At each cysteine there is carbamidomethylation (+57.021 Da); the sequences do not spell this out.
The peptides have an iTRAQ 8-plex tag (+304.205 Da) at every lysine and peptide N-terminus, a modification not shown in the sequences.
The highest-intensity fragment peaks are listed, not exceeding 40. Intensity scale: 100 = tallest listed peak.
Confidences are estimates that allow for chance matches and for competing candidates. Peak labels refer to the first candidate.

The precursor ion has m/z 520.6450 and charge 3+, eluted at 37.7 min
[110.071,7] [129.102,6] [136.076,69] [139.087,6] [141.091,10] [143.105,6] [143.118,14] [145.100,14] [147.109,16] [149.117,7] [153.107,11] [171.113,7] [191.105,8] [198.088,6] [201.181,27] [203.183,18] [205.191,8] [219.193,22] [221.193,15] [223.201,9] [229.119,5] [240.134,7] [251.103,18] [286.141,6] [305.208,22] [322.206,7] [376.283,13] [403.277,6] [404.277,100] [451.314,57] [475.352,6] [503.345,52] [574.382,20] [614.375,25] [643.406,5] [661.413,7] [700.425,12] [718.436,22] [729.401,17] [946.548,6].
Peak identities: 451.314 y1, 614.375 y2, 729.401 y3, 404.277 b1, 503.345 b2, 574.382 b3, 661.413 b4, 718.436 b5, 946.548 b7, 643.406 b4-H2O, 700.425 b5-H2O, 376.283 a1, 475.352 a2, 143.118 int. VA-CO, 171.113 int. VA, 229.119 int. LD, 136.076 immonium Y, 305.208 whole tag
Suggested sequence: VVASGLDYK
Estimated confidence: firm
Modifications: only the fixed ones | Chemical formula: C57[13C]14H118N16[15N]2O20 | Bond coverage: 8 of 8 | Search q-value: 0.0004 | Precursor neutral mass: 1558.913 Da

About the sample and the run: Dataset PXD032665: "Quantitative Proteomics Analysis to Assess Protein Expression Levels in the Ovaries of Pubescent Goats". Material from Capra hircus was analysed. Sample conditions: strain: Anhui white goat; material: ovary; itraq mix: prepubertal and pubertal ovaries. Enzyme: trypsin. The instrument used was Q Exactive HF.